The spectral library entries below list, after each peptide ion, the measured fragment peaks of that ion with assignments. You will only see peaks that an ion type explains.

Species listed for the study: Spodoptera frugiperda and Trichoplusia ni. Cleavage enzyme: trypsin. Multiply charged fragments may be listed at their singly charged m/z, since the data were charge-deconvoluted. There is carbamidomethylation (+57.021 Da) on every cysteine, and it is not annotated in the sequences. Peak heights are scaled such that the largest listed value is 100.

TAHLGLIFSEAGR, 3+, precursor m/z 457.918
120.081 [69.7%] "immonium F", 158.092 [3.7%] "y1-NH3+", 175.119 [14.3%] "y1+", 215.114 [4.5%] "y2-NH3+", 232.140 [5.9%] "y2+",
251.150 [5.1%] "int HL", 303.178 [28.8%] "y3+", 310.151 [7.2%] "b3+", 423.234 [6.8%] "b4+", 432.220 [26.4%] "y4+",
480.253 [28.3%] "b5+", 519.252 [100.0%] "y5+", 565.347 [21.1%] "a6+", 593.343 [77.5%] "b6+", 648.308 [5.5%] "y6-H2O+",
666.322 [59.5%] "y6+", 706.428 [26.7%] "b7+"
Chance of being right: 99%

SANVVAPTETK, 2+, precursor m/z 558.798
129.102 [50.5%] "y1-H2O+", 130.086 [20.5%] "y1-NH3+", 131.082 [50.0%] "a2+", 141.102 [15.9%] "int AP-CO", 147.113 [35.9%] "y1+",
159.076 [47.4%] "b2+", 169.097 [22.0%] "int AP", 186.124 [67.0%] "int NV-CO", 214.119 [23.9%] "int NV", 248.160 [22.6%] "y2+",
273.119 [76.2%] "b3+", 310.140 [19.3%] "int PTE-H2O", 328.148 [16.3%] "int PTE", 344.193 [22.5%] "a4+", 359.194 [13.8%] "y3-H2O+",
372.188 [25.3%] "b4+", 429.197 [13.7%] "int PTET", 575.304 [100.0%] "y5+", 628.332 [13.7%] "y6-H2O+", 646.340 [74.2%] "y6+",
727.396 [15.5%] "y7-H2O+", 745.409 [75.9%] "y7+"
Chance of being right: 99%

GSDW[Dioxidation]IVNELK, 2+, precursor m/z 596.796
129.102 [9.4%] "y1-H2O+", 130.086 [4.0%] "y1-NH3+", 145.060 [8.4%] "b2+", 147.113 [19.5%] "y1+", 242.078 [21.0%] "b3-H2O+",
244.093 [4.4%] "int NE", 260.197 [21.7%] "y2+", 334.105 [6.2%] "int DW[Dioxidation]", 343.161 [5.9%] "int VNE", 389.242 [7.9%] "y3+",
478.159 [8.8%] "b4+", 503.284 [45.0%] "y4+", 602.352 [100.0%] "y5+", 715.436 [36.7%] "y6+", 933.514 [9.7%] "y7+",
1048.535 [21.8%] "y8+"
Chance of being right: 90%